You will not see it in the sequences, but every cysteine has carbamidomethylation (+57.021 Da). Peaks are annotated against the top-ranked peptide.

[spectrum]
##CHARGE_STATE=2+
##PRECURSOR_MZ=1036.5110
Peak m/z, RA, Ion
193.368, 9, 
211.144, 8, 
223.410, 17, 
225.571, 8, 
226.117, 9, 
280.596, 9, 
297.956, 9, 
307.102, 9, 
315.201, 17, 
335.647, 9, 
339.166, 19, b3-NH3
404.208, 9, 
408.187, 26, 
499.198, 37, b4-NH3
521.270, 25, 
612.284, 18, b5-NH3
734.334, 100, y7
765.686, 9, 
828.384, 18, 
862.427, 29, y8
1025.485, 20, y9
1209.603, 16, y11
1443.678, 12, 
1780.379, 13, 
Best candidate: QVQCISFIAYKPPSFTDA
Confidence in the match: 0.60
Also possible: nothing close
Measured neutral mass: 2071.007 Da

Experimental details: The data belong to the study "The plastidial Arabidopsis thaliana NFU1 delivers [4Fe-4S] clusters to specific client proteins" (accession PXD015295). The analysed material came from Arabidopsis thaliana. Recorded for this sample: material: seedlings; time: 14 days; extract: anti-GFP co-immunoprecipitate. The peptides come from proteins digested with trypsin. The instrument was Q Exactive. Charge deconvolution was applied to those fragments whose charge was readable.